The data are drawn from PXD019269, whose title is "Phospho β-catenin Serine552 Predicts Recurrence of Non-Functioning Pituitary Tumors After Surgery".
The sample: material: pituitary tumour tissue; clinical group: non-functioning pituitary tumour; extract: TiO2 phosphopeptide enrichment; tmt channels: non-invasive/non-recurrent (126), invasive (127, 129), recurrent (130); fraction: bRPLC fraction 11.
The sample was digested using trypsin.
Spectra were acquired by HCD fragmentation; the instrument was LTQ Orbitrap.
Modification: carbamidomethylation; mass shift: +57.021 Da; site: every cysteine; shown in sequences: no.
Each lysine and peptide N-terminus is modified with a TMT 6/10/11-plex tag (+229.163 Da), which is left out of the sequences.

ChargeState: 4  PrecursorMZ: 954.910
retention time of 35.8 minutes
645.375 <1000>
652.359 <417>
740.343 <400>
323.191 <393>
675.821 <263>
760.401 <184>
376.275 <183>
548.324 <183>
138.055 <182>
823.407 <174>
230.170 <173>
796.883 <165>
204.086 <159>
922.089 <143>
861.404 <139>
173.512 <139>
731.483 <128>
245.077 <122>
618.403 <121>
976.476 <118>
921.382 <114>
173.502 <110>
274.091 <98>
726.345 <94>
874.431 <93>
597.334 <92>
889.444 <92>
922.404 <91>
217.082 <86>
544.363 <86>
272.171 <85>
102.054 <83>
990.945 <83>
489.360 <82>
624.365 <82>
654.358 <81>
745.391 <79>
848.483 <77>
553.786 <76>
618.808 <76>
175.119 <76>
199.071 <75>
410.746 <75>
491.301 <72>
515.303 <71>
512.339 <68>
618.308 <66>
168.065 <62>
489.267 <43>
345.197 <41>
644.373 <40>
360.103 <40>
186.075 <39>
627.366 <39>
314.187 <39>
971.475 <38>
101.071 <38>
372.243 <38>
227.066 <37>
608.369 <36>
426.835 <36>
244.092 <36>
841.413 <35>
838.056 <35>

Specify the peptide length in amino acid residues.
It contains 30 residues.

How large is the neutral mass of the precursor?
The value is 3815.611 Da, the product of (m/z − 1.00728) and 4.

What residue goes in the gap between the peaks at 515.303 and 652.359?
The separation is 137.056, consistent with histidine (H) at residue mass 137.059.

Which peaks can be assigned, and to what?
491.301 y2+, 548.324 y3+, 645.375 y4+, 323.191 y4++, 760.401 y5+, 889.444 y6+, 976.476 y7+, 345.197 b1+, 515.303 b3+, 652.359 b4+, 848.483 b6+, 489.267 b7++, 553.786 b8++, 618.308 b9++, 675.821 b10++, 740.343 b11++, 796.883 b12++, 861.404 b13++, 990.945 b16++, 627.366 y4-H2O+, 314.187 y4-H2O++, 624.365 a4+, 199.071 ES-H2O internal, 217.082 ES internal, 227.066 ED-H2O internal, 244.092 DQ internal, 245.077 ED internal, 360.103 DED internal, 512.339 PGK internal, 101.071 immonium Q, 102.054 immonium E, 230.170 cleaved tag, 618.808 b9++ isotope

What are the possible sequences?
DLGHPVEEEDELESGDQEDEDDESEDPGKD
Estimated probability: 99%

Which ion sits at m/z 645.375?
Identity of m/z 645.375: y4+ - the last 4 residues (PGKD), charge 1+.

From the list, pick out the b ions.
b1, b3, b4, b6, b7, b8, b9, b10, b11, b12, b13 and b16.

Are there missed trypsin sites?
1 missed: after K29.

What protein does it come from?
General vesicular transport factor p115 (USO1, O60763), residues 929 to 958.